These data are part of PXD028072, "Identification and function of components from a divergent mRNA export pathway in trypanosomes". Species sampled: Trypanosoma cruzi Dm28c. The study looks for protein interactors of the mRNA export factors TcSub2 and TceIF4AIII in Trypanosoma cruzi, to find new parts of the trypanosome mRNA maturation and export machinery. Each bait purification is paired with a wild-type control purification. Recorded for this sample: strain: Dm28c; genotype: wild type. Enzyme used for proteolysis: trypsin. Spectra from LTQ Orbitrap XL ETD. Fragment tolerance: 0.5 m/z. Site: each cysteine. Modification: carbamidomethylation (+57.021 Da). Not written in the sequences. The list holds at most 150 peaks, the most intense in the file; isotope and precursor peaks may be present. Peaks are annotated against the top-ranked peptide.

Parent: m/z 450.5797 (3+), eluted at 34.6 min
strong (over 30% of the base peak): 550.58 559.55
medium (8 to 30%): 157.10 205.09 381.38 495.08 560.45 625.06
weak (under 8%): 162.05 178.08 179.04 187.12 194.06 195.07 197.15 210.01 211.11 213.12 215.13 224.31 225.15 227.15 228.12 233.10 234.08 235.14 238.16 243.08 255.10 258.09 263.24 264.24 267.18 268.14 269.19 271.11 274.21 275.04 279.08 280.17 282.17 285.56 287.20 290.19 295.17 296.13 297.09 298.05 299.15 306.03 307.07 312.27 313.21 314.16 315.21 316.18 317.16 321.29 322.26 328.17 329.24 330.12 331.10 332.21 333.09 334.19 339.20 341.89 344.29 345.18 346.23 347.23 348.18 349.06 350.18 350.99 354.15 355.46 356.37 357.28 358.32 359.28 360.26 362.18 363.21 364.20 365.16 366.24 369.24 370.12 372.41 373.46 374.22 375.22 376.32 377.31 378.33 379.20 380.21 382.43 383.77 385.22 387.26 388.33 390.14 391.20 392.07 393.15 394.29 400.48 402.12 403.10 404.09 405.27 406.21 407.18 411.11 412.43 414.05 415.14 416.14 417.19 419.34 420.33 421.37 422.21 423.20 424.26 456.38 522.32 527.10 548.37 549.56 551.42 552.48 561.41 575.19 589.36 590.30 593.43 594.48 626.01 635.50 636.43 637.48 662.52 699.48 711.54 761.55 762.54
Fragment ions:
y4 456.38
y5 593.43
y7 761.55
y7++ 381.38
y9++ 495.08
y10++ 559.55
y11++ 625.06
b2 233.10
b3 362.18
b5 589.36
y10-H2O++ 550.58
a2 205.09
a3 334.19
y5 isotope 594.48
y7 isotope 762.54
Sequence: TMEINPAHPIVK (confidence 0.99)
Modifications: none
Precursor error: -0.0 ppm
Intensity explained: 46%
Bond coverage: 6 of 11
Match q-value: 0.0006
Measured neutral mass: 1348.717 Da